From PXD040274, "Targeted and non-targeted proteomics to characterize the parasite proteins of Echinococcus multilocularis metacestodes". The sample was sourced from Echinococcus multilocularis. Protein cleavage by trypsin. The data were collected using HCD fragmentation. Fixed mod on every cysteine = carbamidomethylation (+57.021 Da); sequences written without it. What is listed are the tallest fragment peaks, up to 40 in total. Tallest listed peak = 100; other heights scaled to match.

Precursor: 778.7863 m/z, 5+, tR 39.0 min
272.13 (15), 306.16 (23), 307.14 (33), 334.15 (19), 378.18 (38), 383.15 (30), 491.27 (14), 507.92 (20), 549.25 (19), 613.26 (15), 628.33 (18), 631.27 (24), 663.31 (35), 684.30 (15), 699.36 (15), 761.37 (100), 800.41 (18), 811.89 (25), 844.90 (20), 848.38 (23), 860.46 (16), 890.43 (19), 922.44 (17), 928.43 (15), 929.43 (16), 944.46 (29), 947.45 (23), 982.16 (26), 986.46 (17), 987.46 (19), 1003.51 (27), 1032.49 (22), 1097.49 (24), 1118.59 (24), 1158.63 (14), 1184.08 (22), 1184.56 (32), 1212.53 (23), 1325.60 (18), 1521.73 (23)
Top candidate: EAAEFTAQVIVLNHPGEIGAGYTPVLDCHTAHIACK (strong)
Molecular formula: C171H265N47O53S2
Precursor mass error: +0.6 ppm
Explained intensity: 61%
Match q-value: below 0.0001
Labelled peaks: 761.37 [y13 2+], 378.18 [y3], 663.31 [y11 2+], 307.14 [y2], 383.15 [b4-H2O], 811.89 [y14 2+], 631.27 [b6-H2O], 1097.49 [y9], 1212.53 [y10], 848.38 [b8], 947.45 [b9], 1521.73 [y13], 1184.08 [y22 2+], 507.92 [y13 3+], 549.25 [y9 2+], 1325.60 [y11], 628.33 [y5], 800.41 [y7], 929.43 [b9-H2O], 699.36 [y6], 272.13 [b3], 491.27 [y4]